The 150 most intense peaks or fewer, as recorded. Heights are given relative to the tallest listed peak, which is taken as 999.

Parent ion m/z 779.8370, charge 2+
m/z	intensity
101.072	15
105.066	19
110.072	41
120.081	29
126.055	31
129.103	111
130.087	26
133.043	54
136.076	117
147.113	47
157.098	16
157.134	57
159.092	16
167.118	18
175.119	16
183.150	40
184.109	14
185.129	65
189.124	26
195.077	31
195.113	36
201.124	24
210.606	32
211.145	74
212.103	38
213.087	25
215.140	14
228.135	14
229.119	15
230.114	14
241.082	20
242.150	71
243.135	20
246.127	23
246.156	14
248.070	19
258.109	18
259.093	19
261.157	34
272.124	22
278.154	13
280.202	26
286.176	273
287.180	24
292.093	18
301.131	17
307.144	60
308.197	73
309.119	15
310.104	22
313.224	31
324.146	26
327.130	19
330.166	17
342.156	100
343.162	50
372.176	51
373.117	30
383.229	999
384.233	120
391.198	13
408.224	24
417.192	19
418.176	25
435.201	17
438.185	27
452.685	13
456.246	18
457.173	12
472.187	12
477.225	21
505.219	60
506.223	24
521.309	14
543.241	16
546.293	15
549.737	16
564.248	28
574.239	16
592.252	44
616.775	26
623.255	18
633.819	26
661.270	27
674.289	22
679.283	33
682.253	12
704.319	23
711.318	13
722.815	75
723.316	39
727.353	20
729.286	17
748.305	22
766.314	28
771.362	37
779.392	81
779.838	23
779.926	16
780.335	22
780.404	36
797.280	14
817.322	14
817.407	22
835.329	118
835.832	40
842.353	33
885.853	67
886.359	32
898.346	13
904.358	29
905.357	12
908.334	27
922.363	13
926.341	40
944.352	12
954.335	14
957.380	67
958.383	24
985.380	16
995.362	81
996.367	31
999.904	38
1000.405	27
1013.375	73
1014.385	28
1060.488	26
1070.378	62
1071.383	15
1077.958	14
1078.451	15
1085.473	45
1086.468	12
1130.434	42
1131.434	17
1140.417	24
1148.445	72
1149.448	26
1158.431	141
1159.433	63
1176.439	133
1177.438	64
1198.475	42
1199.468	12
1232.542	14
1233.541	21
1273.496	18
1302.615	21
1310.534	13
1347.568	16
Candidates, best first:
- NPDFKDMFEQC(+57.02)K | 0.90
Modifications: carbamidomethylation on C11
Formula: C67H99N17O22S2
Theoretical neutral mass: 1557.6592 Da
Intensity explained: 17%
Bonds covered: 11 of 11
Protein match: Hemicentin-1-like (LOC116297261, A0A6P8I0R0)
Observed mass: 1557.659 Da
Fragment ions: y1 at 147.113, y2 at 307.144, y3 at 435.201, y4 at 564.248, y5 at 711.318, y6 at 842.353, y7 at 957.380, y8 at 1085.473, y8(2+) at 543.241, y9 at 1232.542, y9(2+) at 616.775, y10 at 1347.568, y10(2+) at 674.289, y11(2+) at 722.815, b2 at 212.103, b3 at 327.130, y1-H2O at 129.103, y1-NH3 at 130.087, y3-H2O at 417.192, y3-NH3 at 418.176, b2-NH3 at 195.077, b3-H2O at 309.119, b3-NH3 at 310.104, b4-NH3 at 457.173, a2 at 184.109, prec(2+) at 779.838, imm(Q) at 101.072, imm(F) at 120.081, imm(C(cam)) at 133.043, y11(2+) isotope at 723.316, prec(2+) isotope at 780.335, y7 isotope at 958.383, y8 isotope at 1086.468, y9 isotope at 1233.541

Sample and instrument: This one is from Actinia fragacea. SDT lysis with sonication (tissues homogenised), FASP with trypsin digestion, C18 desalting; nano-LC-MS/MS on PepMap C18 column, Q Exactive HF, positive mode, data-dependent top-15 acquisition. Sample conditions: extract: SDT buffer protein extract, trypsin digest. The enzyme used for digestion was trypsin. Fragment spectra were generated by HCD and measured on Q Exactive HF.